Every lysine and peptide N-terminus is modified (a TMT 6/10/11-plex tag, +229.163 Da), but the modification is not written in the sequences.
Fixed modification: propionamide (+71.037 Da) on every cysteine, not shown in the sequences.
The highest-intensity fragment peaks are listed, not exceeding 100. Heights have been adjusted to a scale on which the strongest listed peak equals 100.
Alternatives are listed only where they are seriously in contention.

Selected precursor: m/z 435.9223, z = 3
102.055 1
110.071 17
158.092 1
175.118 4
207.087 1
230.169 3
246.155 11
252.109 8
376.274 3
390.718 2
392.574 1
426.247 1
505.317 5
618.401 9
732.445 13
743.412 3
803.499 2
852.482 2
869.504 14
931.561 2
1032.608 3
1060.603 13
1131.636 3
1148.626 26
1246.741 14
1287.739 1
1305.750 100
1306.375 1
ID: KSEQEAR
Posterior probability: 0.90
Alternative assignments: nothing close
Chemical formula: C49[13C]8H98N14[15N]2O18
Share of listed intensity explained: 54%
Backbone bonds with an ion: 4 of 6
Protein match: Calmin (Clmn, Q8C5W0)
Species: Mus musculus
Measured neutral mass: 1304.745 Da
Order taken from the database: K1-E3
Ions assigned:
175.12: y1 +R
246.16: y2 +A
803.50: b3 +KSE
931.56: b4 +Q
1060.60: b5 +E
1131.64: b6 +A
158.09: y1-NH3
1032.61: a5
1305.75: parent
102.06: Imm-E
230.17: cleaved tag

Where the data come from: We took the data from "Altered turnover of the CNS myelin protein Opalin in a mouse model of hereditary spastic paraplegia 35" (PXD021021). Species sampled: Mus musculus. Recorded for this sample: material: brain myelin; mixed conditions: wild type and FA2H knockout at 6, 13 and 17 months. Protein cleavage by trypsin. MS instrument: LTQ Orbitrap Velos. Charge deconvolution was applied to those fragments whose charge was readable.